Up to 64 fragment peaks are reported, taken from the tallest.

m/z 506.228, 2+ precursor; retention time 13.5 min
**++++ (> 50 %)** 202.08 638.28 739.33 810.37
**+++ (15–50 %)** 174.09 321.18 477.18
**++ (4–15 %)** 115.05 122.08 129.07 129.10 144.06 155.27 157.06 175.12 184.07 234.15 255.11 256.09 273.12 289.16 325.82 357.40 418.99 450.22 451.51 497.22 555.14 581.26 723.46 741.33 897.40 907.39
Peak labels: 129.10 y1-H2O, 174.09 a2, 184.07 b2-H2O, 202.08 b2, 234.15 y2, 255.11 b3-H2O, 256.09 b3-NH3, 273.12 b3, 321.18 y3, 450.22 y4, 497.22 precursor-H2O++, 581.26 y5, 638.28 y6, 739.33 y7, 810.37 y8, 897.40 y9
Peptide: NSATGMESSK
How sure: 99%
Formula: C38H66N12O18S; Calculated monoisotopic mass: 1010.4339 Da; Bond coverage: 8 of 9; Source protein: Pregnancy-specific beta-1-glycoprotein 3 (PSG3, Q16557); Species: Homo sapiens; Observed mass: 1010.441 Da

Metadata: This one is from Homo sapiens. Digested with trypsin. Fragmentation = HCD.